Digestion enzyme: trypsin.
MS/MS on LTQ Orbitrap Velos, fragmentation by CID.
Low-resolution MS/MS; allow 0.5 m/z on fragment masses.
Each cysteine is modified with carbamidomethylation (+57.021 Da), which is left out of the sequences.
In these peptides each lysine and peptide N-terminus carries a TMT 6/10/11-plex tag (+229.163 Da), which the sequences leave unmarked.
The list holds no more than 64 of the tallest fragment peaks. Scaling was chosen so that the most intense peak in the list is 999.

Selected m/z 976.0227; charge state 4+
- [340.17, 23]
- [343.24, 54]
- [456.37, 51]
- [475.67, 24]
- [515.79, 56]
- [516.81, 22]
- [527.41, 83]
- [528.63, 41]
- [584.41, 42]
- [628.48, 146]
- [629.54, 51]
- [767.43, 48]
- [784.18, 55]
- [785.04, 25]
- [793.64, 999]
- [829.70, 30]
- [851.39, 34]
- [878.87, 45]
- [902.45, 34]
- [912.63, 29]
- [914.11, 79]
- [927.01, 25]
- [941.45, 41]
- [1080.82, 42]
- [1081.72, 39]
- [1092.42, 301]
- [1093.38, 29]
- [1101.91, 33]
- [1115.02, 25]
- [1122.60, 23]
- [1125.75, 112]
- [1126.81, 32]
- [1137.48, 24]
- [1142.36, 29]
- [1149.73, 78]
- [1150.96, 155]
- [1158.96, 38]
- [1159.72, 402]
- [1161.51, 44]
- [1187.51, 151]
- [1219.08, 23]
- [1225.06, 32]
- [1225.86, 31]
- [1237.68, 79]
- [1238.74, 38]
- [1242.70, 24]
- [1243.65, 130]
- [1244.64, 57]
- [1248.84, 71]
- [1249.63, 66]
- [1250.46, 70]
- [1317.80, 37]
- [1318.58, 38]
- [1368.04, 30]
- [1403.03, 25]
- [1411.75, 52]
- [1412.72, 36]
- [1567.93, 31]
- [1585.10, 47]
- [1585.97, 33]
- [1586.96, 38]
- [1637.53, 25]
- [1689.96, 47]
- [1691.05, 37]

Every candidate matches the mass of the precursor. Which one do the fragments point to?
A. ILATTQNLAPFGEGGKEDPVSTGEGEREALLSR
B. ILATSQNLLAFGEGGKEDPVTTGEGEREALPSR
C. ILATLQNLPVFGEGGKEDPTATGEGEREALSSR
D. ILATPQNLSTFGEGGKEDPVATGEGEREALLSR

Answer: D

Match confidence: 0.99
What each peak is: 1159.72 = y10, 1150.96 = y20++, 628.48 = b4, 1243.65 = y22++, 1125.75 = y30+++, 527.41 = b3, 1149.73 = b9-H2O, 515.79 = y9++, 343.24 = b1, 629.54 = b4 M+1, 456.37 = b2, 1080.82 = b8, 1317.80 = y12, 1567.93 = y15-NH3, 1637.53 = y29++